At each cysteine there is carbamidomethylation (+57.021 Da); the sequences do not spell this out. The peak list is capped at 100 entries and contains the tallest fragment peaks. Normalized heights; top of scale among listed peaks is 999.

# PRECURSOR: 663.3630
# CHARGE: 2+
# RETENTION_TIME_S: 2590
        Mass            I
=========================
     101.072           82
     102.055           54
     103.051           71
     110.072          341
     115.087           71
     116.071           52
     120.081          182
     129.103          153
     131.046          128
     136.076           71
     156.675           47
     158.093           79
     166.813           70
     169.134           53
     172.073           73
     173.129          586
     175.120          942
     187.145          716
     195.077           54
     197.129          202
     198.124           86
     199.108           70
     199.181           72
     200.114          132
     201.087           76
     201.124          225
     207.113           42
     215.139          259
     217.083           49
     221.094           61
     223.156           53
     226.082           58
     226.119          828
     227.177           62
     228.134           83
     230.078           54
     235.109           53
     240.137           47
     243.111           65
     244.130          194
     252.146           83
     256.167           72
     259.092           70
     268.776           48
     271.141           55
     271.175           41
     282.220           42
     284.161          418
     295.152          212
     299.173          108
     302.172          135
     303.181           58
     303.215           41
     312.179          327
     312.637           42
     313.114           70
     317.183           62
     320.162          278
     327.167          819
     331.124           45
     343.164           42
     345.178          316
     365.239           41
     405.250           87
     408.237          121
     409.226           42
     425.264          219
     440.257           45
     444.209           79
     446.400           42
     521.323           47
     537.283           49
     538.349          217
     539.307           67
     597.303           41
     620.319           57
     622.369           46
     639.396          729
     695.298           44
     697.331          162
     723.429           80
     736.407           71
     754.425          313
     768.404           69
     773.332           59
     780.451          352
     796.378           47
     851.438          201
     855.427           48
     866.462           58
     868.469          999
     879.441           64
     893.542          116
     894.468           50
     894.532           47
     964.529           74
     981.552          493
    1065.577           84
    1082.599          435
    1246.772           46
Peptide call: (+43.01)-SLTLNDTLLHR
ID confidence: near certain, 99%
Modifications: carbamylation on the N-terminus
Molecular formula: C56H96N18O19
Calculated monoisotopic mass: 1324.7099 Da
Precursor mass error: +1.2 ppm
Explained intensity: 64%
Backbone bonds with an ion: 10 of 10
From protein: Calpain-1 catalytic subunit (CAPN1, P07384)
Protein positions: 123-133
Protein's organism: Homo sapiens
Neutral mass: 1324.711 Da
Order not shown by the fragments: none
What each peak is: 175.120 -> y1; 312.179 -> y2; 425.264 -> y3; 538.349 -> y4; 639.396 -> y5; 754.425 -> y6; 868.469 -> y7; 981.552 -> y8; 1082.599 -> y9; 131.046 -> b1; 244.130 -> b2; 345.178 -> b3; 158.093 -> y1-NH3; 295.152 -> y2-NH3; 408.237 -> y3-NH3; 521.323 -> y4-NH3; 622.369 -> y5-NH3; 736.407 -> y6-H2O; 851.438 -> y7-NH3; 964.529 -> y8-NH3; 1065.577 -> y9-NH3; 226.119 -> b2-H2O; 327.167 -> b3-H2O; 103.051 -> a1; 317.183 -> a3; 187.145 -> LT-CO internal; 197.129 -> LT-H2O internal; 199.181 -> LL-CO internal; 215.139 -> LT internal; 217.083 -> DT internal; 227.177 -> LL internal; 228.134 -> LN internal; 230.078 -> ND internal; 313.114 -> NDT-H2O internal; 331.124 -> NDT internal; 343.164 -> LND internal; 444.209 -> TLND internal; 110.072 -> Imm-H

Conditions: Source species: Homo sapiens. Sample conditions: clinical group: histologically normal; time: adult; material: monocytes; extract: basic reversed-phase peptide fractionation; method: basic reversed-phase fractionation, LTQ Orbitrap Velos; fraction: 25. Fragmentation by HCD.